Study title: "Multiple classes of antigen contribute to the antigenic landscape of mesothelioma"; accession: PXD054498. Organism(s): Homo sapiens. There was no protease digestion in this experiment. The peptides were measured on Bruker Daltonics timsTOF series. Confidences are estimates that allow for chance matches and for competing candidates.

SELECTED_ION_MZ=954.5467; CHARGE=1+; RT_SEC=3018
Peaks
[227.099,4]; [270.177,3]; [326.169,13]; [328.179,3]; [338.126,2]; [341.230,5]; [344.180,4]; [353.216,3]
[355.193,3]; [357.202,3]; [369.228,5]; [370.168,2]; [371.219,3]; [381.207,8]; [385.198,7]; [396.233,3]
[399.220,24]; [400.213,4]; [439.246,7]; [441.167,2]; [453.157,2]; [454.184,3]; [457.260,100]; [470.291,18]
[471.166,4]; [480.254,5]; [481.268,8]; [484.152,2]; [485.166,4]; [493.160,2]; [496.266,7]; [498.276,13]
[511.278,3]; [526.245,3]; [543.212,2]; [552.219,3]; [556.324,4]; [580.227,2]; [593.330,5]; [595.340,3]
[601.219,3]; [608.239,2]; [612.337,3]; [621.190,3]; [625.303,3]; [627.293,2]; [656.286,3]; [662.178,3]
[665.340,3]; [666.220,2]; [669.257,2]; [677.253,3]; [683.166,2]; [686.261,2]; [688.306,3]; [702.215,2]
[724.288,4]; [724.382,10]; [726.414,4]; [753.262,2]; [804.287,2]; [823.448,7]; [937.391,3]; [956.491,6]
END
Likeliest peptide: VELGVPEVL
Probability: 0.95
Monoisotopic mass: 953.5433 Da | Matched intensity: 48% | Backbone bonds with an ion: 5 of 8 | Protein match: GAS2-like protein 1 (GAS2L1, Q99501) | Residues: 112-120 | Protein's organism: Homo sapiens | Measured neutral mass: 953.539 Da
Peak labels: 457.26 = y4, 556.32 = y5, 399.22 = b4, 595.34 = b6, 724.38 = b7, 823.45 = b8, 439.25 = y4-H2O, 381.21 = b4-H2O, 371.22 = a4, 227.10 = internal PE, 270.18 = internal LGV, 326.17 = internal VPE